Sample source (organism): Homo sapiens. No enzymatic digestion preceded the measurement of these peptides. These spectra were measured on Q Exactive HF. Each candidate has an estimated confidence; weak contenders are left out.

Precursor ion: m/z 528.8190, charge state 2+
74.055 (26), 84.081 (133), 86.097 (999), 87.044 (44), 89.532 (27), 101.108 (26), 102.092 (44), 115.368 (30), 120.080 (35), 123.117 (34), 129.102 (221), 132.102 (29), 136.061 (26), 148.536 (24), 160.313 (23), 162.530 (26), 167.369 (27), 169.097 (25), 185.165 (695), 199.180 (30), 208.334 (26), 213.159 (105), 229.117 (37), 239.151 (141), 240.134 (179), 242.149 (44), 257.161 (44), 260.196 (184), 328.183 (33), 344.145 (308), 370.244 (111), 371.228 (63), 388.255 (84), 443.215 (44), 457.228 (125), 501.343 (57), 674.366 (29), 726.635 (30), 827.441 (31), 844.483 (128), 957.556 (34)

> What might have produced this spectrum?
1) VIDDLIQKL	0.99

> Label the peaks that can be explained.
- y1, 132.102
- y2, 260.196
- y3, 388.255
- y4, 501.343
- y7, 844.483
- y8, 957.556
- b2, 213.159
- b3, 328.183
- b4, 443.215
- y3-H2O, 370.244
- y3-NH3, 371.228
- y7-NH3, 827.441
- a2, 185.165
- internal ID, 229.117
- internal IQ, 242.149
- internal QK, 257.161
- internal IDD, 344.145
- internal IDDL, 457.228
- imm. K-NH3, 84.081
- imm. L/I, 86.097
- imm. K, 101.108

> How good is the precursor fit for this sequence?
The theoretical value, m/z 528.8186, yields a relative error of +0.7 ppm.

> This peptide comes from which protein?
Cytoplasmic dynein 2 heavy chain 1 (DYNC2H1, Q8NCM8), residues 918 to 926.